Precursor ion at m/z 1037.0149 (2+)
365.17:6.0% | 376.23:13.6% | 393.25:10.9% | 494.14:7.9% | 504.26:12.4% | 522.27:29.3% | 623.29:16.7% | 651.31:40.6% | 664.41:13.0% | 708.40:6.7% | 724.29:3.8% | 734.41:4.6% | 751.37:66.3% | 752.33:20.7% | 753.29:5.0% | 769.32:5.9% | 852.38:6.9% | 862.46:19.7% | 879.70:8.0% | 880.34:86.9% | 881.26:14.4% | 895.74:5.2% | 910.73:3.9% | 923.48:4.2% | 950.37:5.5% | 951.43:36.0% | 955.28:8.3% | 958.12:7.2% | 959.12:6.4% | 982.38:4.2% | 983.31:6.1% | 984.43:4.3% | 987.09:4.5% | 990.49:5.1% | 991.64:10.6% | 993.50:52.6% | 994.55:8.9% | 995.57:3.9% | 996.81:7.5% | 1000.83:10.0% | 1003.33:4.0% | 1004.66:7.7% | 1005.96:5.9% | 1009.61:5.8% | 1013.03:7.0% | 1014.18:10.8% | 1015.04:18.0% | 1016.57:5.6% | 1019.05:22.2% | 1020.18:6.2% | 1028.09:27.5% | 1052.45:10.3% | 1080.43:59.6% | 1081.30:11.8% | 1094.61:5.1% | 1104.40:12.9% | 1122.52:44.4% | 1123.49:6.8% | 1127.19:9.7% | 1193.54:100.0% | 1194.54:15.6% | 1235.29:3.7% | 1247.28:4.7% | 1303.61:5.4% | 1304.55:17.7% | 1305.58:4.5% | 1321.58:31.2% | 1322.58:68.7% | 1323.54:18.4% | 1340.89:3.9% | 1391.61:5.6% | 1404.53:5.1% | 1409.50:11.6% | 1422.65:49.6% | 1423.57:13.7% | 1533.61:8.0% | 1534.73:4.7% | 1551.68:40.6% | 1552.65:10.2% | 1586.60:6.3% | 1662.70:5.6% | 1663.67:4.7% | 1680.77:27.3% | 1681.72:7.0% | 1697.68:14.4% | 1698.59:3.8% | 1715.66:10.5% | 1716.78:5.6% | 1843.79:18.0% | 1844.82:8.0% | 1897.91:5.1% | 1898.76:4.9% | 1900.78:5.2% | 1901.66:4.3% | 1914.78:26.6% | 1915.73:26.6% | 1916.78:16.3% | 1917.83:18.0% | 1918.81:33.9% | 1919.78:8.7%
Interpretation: [TMT6plex]-YEETQAELESC[Carbamidomethyl]QK[TMT6plex]
Probability: 0.99
PTMs: a TMT 6/10/11-plex tag on the N-terminus, carbamidomethylation on C11 and a TMT 6/10/11-plex tag on K13
Intensity explained: 68%
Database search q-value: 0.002
Protein: Myosin-8 (Myh8, P13542)
Protein's organism: Mus musculus
Measured neutral mass: 2072.015 Da
Order not shown by the fragments: L8-E9, C11-Q12
Fragment annotation:
| m/z | ion |
|---|---|
| 1193.54 | y8 |
| 880.34 | b5 or y5 |
| 1322.58 | b9 |
| 751.37 | y4 |
| 1080.43 | b7 |
| 993.50 | y6 |
| 1422.65 | y10 |
| 1122.52 | y7 |
| 651.31 | b3 |
| 1551.68 | y11 |
| 951.43 | b6 |
| 1321.58 | y9 |
| 522.27 | b2 |
| 1028.09 | prec-H2O²⁺ |
| 1680.77 | y12 |
| 752.33 | b4 |
| 862.46 | b5-H2O or y5-H2O |
| 1323.54 | b9 iso1 |
| 1304.55 | b9-H2O or y9-NH3 |
| 623.29 | a3 |
| 1194.54 | y8 iso1 |
| 1697.68 | b12 |
| 1423.57 | y10 iso1 |
| 376.23 | y1 |
| 664.41 | y3 |
| 504.26 | y2 or b2-H2O |
| 1081.30 | b7 iso1 |
| 1409.50 | b10 |
| 393.25 | b1 |
| 1052.45 | a7 |
| 994.55 | y6 iso1 |
| 1533.61 | y11-H2O |
| 494.14 | a2 |
| 1681.72 | y12 iso1 |
| 852.38 | a5 |
| 1123.49 | y7 iso1 |
| 365.17 | a1 |
| 1391.61 | b10-H2O |
| 1662.70 | y12-H2O |
| 1303.61 | y9-H2O |
| 753.29 | b4 iso1 |
| 923.48 | a6 |
| 724.29 | a4 |
| 1698.59 | b12 iso1 |

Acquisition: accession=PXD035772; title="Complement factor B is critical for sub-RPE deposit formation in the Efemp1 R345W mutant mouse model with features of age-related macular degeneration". Sample source (organism): Mus musculus. The protease used was trypsin. The mass spectrometer used was Orbitrap Fusion Lumos, with CID as the fragmentation method. Fragment masses are of low resolution, good to about 0.5 m/z.